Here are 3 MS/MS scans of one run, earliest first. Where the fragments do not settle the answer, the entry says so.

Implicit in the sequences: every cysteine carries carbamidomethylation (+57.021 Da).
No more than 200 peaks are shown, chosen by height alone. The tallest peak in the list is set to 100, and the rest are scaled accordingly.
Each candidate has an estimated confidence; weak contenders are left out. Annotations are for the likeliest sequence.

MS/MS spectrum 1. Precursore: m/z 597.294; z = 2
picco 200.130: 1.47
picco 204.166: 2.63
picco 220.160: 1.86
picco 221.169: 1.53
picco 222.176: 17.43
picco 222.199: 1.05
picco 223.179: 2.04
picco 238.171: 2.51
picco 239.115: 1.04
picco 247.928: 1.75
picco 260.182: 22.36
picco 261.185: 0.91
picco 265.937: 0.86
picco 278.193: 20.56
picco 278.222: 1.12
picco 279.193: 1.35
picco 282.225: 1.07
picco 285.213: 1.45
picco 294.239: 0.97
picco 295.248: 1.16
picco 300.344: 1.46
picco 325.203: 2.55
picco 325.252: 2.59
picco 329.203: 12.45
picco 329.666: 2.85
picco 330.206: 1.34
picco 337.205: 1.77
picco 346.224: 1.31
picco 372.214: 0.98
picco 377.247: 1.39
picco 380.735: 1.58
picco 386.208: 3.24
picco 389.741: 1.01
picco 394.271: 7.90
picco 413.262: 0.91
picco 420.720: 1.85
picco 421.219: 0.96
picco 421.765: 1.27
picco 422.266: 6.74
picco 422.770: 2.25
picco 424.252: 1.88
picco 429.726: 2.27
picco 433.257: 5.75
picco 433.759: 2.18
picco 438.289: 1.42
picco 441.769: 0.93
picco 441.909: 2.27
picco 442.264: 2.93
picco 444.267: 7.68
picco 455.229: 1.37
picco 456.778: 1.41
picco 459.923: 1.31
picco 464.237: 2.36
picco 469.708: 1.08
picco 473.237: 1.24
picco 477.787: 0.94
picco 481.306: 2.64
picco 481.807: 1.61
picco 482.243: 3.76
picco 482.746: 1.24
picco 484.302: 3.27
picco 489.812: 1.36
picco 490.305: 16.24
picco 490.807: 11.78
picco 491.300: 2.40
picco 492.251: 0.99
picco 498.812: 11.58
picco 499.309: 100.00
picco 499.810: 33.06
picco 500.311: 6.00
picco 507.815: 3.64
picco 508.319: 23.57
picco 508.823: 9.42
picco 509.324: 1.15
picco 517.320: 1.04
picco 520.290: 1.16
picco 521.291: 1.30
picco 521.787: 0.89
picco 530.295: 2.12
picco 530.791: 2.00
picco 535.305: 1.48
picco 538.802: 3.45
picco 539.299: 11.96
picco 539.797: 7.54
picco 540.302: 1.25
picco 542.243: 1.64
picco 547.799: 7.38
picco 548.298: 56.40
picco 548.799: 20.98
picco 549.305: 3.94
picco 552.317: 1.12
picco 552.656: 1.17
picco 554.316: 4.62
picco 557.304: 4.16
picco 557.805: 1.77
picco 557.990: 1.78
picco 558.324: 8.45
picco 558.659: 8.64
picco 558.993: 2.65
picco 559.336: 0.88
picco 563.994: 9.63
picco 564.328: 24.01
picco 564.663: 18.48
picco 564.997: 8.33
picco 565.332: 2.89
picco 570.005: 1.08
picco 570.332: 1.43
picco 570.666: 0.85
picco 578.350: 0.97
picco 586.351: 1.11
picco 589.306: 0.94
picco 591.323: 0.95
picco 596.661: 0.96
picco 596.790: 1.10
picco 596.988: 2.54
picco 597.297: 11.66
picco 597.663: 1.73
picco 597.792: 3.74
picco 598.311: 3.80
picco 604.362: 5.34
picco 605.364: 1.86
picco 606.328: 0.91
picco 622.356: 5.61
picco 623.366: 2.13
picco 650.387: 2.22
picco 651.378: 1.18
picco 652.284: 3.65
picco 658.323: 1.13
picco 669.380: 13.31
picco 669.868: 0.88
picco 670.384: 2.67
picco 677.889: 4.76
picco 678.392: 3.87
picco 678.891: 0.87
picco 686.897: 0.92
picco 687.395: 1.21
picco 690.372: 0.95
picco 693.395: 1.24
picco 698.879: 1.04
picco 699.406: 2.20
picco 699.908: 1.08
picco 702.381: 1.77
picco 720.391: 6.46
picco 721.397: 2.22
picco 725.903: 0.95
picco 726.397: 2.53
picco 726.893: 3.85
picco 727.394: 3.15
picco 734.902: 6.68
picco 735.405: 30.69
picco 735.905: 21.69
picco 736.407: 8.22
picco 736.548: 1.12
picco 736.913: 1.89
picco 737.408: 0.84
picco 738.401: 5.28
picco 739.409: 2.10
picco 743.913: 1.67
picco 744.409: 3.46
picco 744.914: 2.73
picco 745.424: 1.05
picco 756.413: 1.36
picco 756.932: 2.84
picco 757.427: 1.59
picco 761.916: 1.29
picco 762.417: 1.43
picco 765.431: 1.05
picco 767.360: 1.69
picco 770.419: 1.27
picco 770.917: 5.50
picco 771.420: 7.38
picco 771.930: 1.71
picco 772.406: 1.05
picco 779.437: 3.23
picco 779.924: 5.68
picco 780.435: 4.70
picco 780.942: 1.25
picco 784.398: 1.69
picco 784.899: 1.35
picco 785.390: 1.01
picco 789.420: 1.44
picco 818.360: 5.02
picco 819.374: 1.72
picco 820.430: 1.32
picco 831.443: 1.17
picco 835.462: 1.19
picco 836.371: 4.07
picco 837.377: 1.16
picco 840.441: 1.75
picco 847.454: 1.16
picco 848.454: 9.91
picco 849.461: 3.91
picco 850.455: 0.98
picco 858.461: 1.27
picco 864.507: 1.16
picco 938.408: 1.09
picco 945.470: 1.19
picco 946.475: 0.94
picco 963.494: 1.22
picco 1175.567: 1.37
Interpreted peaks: parent-H3PO4++ 548.298 | parent-H3PO4++ iso1 548.799 | parent++ 597.297 | b3-H3PO4+ 394.271 | b6-H3PO4+ 771.420 | y6-H3PO4+ 604.362 | parent-H3PO4++ iso2 549.305 | b6-H3PO4++ 386.208 | b5-H3PO4++ 329.666 | b2+ 325.252 | y3+ 325.203 | y2+ 238.171 | b7-H3PO4++ 429.726 | y2-H2O+ 220.160 | y6-H3PO4+ iso1 605.364 | y4+ 438.289 | b8-H3PO4++ 473.237 | b8-H3PO4+ 945.470 | b5-H3PO4+ 658.323 | b7-H2O+ 938.408 | b7-H2O++ 469.708 | b3+ 492.251 | b4+ 589.306 | b8-H3PO4+ iso1 946.475
Likeliest peptide: R[+6.0201]R[+6.0201]S[+79.9663]PS[+79.9663]LSSK[+4.0251] (likely)

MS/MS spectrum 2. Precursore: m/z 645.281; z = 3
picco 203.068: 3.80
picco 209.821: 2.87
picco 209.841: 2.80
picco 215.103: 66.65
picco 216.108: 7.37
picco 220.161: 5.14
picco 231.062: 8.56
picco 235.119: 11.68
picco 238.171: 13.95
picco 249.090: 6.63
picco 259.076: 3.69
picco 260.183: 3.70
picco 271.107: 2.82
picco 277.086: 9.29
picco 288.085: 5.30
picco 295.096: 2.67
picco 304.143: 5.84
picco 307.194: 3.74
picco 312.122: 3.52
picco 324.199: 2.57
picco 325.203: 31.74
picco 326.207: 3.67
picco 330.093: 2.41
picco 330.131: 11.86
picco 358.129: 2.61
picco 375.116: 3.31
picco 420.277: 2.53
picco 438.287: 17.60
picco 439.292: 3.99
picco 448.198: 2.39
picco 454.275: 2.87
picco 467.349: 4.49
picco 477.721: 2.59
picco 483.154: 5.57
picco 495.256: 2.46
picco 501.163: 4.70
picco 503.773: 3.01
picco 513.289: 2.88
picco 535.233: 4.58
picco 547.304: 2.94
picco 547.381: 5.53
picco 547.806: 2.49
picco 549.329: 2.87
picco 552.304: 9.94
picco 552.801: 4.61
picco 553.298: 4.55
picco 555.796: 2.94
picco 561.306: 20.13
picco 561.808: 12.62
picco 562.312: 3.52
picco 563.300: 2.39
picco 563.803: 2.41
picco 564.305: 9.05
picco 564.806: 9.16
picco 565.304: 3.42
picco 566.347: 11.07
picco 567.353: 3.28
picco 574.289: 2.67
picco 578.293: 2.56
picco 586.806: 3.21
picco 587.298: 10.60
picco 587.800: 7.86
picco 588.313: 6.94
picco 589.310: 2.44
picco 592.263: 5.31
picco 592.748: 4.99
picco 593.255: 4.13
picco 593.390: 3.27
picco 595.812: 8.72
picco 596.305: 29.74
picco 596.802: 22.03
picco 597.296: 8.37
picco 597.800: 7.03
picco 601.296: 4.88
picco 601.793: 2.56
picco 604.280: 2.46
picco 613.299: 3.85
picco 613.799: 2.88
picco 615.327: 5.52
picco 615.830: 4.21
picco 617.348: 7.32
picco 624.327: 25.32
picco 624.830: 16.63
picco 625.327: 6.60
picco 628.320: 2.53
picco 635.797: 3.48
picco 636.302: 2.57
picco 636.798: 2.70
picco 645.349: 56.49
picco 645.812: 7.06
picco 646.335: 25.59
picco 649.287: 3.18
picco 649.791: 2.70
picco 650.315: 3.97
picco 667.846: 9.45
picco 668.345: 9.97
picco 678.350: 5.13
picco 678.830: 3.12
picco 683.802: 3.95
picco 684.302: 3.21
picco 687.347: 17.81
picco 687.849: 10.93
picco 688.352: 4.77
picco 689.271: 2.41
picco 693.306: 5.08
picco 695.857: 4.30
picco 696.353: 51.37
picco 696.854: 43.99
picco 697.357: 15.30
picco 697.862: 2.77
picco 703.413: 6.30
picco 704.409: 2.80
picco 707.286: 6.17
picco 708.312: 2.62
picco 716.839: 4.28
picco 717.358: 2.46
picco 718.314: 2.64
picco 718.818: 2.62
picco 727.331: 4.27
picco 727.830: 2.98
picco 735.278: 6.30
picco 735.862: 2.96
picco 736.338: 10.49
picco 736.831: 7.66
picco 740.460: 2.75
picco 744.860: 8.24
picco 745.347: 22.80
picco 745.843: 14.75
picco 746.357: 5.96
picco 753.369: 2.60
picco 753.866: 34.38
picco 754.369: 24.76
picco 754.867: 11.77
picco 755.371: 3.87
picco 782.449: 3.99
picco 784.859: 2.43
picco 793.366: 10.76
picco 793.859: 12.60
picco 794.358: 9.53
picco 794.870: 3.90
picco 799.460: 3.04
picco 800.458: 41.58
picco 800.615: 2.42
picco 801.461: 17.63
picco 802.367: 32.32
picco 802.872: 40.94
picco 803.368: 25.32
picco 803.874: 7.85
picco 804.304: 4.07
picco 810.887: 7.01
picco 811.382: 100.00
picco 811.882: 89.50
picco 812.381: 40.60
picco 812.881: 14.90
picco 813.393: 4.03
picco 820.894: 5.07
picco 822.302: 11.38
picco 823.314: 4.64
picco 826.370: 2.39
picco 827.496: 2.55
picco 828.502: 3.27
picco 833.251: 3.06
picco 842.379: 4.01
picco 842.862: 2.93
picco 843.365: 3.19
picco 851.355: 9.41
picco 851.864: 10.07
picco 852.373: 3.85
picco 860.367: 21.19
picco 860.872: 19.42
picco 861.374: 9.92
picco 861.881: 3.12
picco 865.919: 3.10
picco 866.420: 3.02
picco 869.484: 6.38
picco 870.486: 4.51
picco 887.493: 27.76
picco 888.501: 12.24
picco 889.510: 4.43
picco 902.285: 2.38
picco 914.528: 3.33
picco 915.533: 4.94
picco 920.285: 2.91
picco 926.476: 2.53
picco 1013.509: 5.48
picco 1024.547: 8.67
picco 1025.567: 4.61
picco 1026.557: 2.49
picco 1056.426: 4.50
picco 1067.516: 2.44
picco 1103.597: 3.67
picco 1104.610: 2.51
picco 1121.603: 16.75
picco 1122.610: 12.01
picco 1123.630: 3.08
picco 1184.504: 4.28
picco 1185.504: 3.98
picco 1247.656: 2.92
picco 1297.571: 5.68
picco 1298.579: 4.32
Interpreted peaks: y16-H3PO4++ 811.382 | y16-H3PO4++ iso1 811.882 | b2+ 215.103 | y14-H3PO4++ 696.353 | y14-H3PO4++ iso1 696.854 | y7+ 800.458 | y16-H3PO4++ iso2 812.381 | y15-H3PO4++ 753.866 | y3+ 325.203 | y8+ 887.493 | y12-H3PO4++ 624.327 | y15-H3PO4++ iso1 754.369 | y14++ 745.347 | y16++ 860.367 | y10++ 561.306 | y16++ iso1 860.872 | y7+ iso1 801.461 | y4+ 438.287 | y10+ 1121.603 | y12-H3PO4++ iso1 624.830 | y14-H3PO4++ iso2 697.357 | y16-H3PO4++ iso3 812.881 | y14++ iso1 745.843 | y2+ 238.171 | y10++ iso1 561.808 | y15-H2O++ 793.859 | y8+ iso1 888.501 | y10+ iso1 1122.610 | b3+ 330.131 | y15-H3PO4++ iso2 754.867 | int(PH) 235.119 | y5+ 566.347 | y14-H2O++ 736.338 | y16-H2O++ iso1 851.864 | y13-H3PO4++ iso1 668.345 | y10-H2O++ 552.304 | y16++ iso2 861.374 | y15-H2O++ iso1 794.358 | y13-H3PO4++ 667.846 | y16-H2O++ 851.355 | y11-H3PO4++ 595.812 | y9+ 1024.547 | int(DD) 231.062 | b2+ iso1 216.108 | y12-H3PO4++ iso2 625.327 | y8-H2O+ 869.484 | y6+ 703.413 | int(DDG) 288.085 | y2-H2O+ 220.161 | y10-H2O++ iso1 552.801 | y10-H2O++ iso2 553.298 | y8-H2O+ iso1 870.486 | y8+ iso2 889.510 | y13++ 716.839 | y4+ iso1 439.292 | y7-H2O+ 782.449 | y15-H3PO4++ iso3 755.371 | y16-H2O++ iso2 852.373 | int(DD-CO) 203.068 | y3-H2O+ 307.194 | y3+ iso1 326.207 | y10-H2O+ 1103.597 | b3-H2O+ 312.122 | y10++ iso2 562.312 | y11-H2O++ 635.797 | int(DDGS) 375.116 | y5+ iso1 567.353 | y16++ iso3 861.881 | y9-H2O++ 503.773 | y12-H3PO4+ 1247.656 | y14-H3PO4++ iso3 697.862 | y11-H2O++ iso2 636.798 | y13-NH3++ 708.312 | y11-H2O++ iso1 636.302 | y4-H2O+ 420.277 | y10-H2O+ iso1 1104.610
Likeliest peptide: DVDDGSGS[+79.9663]PHSPHQLSSK[+4.0251] (near certain)
Modifications: phosphorylation on S8 and a SILAC label on K18 | Calculated monoisotopic mass: 1932.8153 Da

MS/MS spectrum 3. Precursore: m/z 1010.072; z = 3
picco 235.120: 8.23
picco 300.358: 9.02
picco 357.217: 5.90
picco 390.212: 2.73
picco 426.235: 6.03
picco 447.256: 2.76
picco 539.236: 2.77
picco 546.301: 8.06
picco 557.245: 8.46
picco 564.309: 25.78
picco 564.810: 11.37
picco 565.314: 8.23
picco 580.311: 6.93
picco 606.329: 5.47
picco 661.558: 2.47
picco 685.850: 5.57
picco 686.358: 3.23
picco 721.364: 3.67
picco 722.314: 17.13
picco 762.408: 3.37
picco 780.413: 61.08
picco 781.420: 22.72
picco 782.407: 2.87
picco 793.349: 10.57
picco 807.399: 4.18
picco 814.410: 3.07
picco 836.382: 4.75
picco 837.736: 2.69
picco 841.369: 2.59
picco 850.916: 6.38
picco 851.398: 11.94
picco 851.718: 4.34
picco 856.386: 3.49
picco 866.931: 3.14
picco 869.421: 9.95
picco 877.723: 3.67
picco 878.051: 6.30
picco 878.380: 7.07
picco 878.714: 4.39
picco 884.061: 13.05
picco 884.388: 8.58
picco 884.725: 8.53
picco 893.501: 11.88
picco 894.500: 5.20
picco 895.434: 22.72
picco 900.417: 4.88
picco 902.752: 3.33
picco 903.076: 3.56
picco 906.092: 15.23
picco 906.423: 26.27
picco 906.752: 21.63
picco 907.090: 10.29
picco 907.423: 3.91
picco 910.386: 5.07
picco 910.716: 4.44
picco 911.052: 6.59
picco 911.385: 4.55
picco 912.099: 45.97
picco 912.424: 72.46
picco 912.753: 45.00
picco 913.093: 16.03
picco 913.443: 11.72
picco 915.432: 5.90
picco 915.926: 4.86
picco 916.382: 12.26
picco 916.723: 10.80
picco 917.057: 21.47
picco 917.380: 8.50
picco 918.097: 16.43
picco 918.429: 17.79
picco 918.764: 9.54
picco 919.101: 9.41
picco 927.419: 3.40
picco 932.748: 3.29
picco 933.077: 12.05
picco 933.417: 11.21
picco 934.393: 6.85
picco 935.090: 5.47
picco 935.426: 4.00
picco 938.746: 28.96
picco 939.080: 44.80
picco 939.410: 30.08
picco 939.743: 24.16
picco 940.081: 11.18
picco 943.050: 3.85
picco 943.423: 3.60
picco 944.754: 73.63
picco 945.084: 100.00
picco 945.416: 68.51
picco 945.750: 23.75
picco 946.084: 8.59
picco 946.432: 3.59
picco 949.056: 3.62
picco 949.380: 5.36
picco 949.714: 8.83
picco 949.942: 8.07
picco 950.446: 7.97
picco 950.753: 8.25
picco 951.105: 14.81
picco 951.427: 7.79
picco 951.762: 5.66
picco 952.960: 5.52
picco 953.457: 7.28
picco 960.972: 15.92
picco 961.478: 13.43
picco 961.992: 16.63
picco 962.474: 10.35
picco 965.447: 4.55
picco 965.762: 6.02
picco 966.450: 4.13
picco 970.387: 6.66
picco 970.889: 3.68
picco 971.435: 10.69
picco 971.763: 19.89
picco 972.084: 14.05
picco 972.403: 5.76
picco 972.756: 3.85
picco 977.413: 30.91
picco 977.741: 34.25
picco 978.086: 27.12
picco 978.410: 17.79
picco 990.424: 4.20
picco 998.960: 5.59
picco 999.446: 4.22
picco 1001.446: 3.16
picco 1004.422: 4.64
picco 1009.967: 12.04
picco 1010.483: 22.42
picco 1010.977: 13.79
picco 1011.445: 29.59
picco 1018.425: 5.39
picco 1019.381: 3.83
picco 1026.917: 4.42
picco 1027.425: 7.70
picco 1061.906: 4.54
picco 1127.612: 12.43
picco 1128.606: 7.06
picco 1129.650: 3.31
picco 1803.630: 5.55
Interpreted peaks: y7+ 780.413 | parent-H3PO4+++ iso1 977.741 | parent-H3PO4+++ 977.413 | y10++ 564.309 | y7+ iso1 781.420 | y10+ 1127.612 | y8+ 893.501 | y10++ iso1 564.810 | y10++ iso2 565.314 | y17-H3PO4++ 949.942 | y5+ 546.301 | y17-H3PO4++ iso1 950.446 | y10+ iso1 1128.606 | y15++ 850.916 | y16++ 915.432 | y12++ 685.850 | b15-H3PO4+ 1803.630 | y8+ iso1 894.500 | y16++ iso1 915.926 | y17-NH3++ 990.424 | y14++ 807.399 | b17-H3PO4++ 1019.381 | y7-H2O+ 762.408 | y12++ iso1 686.358 | y8++ 447.256 | y3+ 390.212
Likeliest peptide: LS[+79.9663]PERS[+79.9663]SDS[+79.9663]ESNENEPHLPHGVSQR (toss-up) or LS[+79.9663]PERSS[+79.9663]DS[+79.9663]ESNENEPHLPHGVSQR (long shot)
The fragments leave the site open.

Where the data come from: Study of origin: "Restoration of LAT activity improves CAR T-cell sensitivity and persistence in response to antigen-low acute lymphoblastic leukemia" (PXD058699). Origin (species): Homo sapiens. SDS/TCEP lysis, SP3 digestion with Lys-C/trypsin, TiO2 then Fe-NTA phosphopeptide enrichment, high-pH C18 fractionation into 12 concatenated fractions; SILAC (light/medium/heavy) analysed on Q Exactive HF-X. The sample: strain: Jurkat (CD22BBz CAR clone) co-incubated with NALM6; material: cells; time: 15 min co-incubation; extract: phosphopeptides (TiO2 and Fe-NTA enrichment); fraction: high pH fraction 11. The digesting enzyme was trypsin. Which instrument and fragmentation? Q Exactive HF-X and HCD.